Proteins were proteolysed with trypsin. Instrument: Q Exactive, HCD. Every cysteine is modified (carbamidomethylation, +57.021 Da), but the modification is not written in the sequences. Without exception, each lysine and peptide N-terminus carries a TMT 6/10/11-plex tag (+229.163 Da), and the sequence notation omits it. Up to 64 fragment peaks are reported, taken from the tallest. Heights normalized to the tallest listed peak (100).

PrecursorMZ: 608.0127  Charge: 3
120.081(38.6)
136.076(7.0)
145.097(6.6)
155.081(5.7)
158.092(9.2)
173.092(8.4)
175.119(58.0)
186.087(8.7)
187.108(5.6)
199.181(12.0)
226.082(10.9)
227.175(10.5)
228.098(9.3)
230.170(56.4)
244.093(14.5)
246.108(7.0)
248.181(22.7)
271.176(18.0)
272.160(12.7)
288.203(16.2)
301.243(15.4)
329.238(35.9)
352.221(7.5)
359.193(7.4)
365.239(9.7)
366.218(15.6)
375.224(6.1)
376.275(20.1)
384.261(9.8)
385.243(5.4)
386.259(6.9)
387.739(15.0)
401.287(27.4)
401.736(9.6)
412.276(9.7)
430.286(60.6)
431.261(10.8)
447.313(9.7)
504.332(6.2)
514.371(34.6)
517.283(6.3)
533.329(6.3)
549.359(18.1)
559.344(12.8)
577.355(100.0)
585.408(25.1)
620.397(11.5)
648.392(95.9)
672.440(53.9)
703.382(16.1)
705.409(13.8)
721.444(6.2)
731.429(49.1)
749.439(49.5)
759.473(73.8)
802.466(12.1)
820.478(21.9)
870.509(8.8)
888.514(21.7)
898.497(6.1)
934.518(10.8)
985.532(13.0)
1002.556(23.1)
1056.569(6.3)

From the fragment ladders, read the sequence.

The precursor appears at m/z 608.0127 with charge 3+; its neutral mass is 1821.016 Da.

y series, read from the C-terminus, starting from water plus a proton (19.018):
y1 175.119: +156.101 = R
y2 288.203: +113.084 = L/I
y3 401.287: +113.084 = L/I
y4 514.371: +113.084 = L/I
y5 585.408: +71.037 = A
y6 672.440: +87.032 = S
y7 759.473: +87.033 = S
y8 888.514: +129.041 = E
y9 1002.556: +114.042 = N
Whole peptide (MH+) minus the last y ion: 819.47 = a stretch of undetermined residues

Reading the b ions from the N-terminus, with a proton (1.007) as the start:
b1 329.238: +328.231 = V with the terminal +229.16
b2 430.286: +101.048 = T
b3 577.355: +147.069 = F
b4 648.392: +71.037 = A
b5 749.439: +101.047 = T
b6 820.478: +71.039 = A
b7 934.518: +114.040 = N

The matching peptide is VTFATANESSALLIR; 1821.020 Da is its calculated mass. The ladders do not distinguish L from I.

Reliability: 0.99
Matched peaks:
120.08 → imm. F
145.10 → int. AT-CO
155.08 → int. AT-H2O
158.09 → y1-NH3
173.09 → int. AT
175.12 → y1
186.09 → int. AN
199.18 → int. LL-CO
226.08 → int. NE-H2O
227.18 → int. LL
228.10 → int. SSA-H2O
230.17 → intact tag
244.09 → int. NE
246.11 → int. SSA
271.18 → y2-NH3
272.16 → int. SAL
288.20 → y2
301.24 → a1
329.24 → b1
359.19 → int. SSAL
384.26 → y3-NH3
385.24 → int. SALL
401.29 → y3
412.28 → b2-H2O
430.29 → b2
514.37 → y4
549.36 → a3
559.34 → b3-H2O
577.36 → b3
585.41 → y5
620.40 → a4
648.39 → b4
672.44 → y6
721.44 → a5
731.43 → b5-H2O
749.44 → b5
759.47 → y7
802.47 → b6-H2O
820.48 → b6
870.51 → y8-H2O
888.51 → y8
934.52 → b7
985.53 → y9-NH3
1002.56 → y9
1056.57 → y10-NH3